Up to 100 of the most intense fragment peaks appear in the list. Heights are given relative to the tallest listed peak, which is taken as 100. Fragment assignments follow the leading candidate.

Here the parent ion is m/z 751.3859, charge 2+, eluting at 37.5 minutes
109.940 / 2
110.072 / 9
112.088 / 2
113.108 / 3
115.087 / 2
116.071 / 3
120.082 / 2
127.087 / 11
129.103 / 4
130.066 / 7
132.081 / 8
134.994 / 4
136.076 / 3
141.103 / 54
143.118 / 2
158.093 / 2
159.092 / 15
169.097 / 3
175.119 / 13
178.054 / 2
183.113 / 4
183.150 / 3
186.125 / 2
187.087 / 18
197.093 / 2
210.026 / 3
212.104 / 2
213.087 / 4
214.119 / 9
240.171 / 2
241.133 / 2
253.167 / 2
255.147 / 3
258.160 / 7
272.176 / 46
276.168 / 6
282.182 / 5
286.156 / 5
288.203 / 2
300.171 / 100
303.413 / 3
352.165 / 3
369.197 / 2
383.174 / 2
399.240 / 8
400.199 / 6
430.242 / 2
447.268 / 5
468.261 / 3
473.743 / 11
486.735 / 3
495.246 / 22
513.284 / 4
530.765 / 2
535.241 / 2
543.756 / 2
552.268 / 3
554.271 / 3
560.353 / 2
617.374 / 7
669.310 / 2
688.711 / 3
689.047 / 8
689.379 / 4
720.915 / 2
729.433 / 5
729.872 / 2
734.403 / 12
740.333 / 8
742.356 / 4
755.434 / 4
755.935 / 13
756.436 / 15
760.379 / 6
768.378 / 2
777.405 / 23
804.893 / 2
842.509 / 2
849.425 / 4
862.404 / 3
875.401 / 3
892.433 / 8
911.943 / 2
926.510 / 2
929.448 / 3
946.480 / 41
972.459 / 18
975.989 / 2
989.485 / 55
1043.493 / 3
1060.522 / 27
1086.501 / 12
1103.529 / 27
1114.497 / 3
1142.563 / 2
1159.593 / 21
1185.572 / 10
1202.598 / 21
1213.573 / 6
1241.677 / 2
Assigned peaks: y1+ +R at 175.119 | y2+ +T at 276.168 | y3+ +K[Carbamyl] at 447.268 | y4+ +L at 560.353 | y5+ +G at 617.374 | y6+ +C[Carbamidomethyl] at 777.405 | y7+ +D at 892.433 | y8+ +P at 989.485 | y8++ at 495.246 | y9+ +N at 1103.529 | y9++ at 552.268 | y10+ +V at 1202.598 | b2+ +LW at 300.171 | b3+ +V at 399.240 | b4+ +N at 513.284 | y1-NH3+ at 158.093 | y3-NH3+ at 430.242 | y6-NH3+ at 760.379 | y7-NH3+ at 875.401 | y8-NH3+ at 972.459 | y8-NH3++ at 486.735 | y9-NH3+ at 1086.501 | y9-NH3++ at 543.756 | y10-NH3+ at 1185.572 | a2+ at 272.176 | VN-CO internal at 186.125 | NP internal at 212.104 | PD internal at 213.087 | VN internal at 214.119 | WV-CO internal at 258.160 | WV internal at 286.156 | WVN internal at 400.199 | immonium R-NH3 at 112.088 | immonium W at 159.092
Peptide: LWVNPDC[Carbamidomethyl]GLK[Carbamyl]TR
Reliability: 90%
Other contenders: none
PTMs: carbamidomethylation on C7 and carbamylation on K10; Theoretical neutral mass: 1500.7507 Da; Precursor error: +4.3 ppm; Share of listed intensity explained: 53%; Bonds covered: 10 of 11; Source protein: 5-methyltetrahydropteroyltriglutamate--homocysteine methyltransferase (metE, A0A0S4KPR4); Taxon: Candidatus Nitrospira; Measured neutral mass: 1500.757 Da

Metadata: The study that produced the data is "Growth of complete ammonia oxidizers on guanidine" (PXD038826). This sample is of Candidatus Nitrospira inopinata origin. Enzymatic digestion was performed using trypsin. The mass spectrometer used was Q Exactive HF, with HCD as the fragmentation method.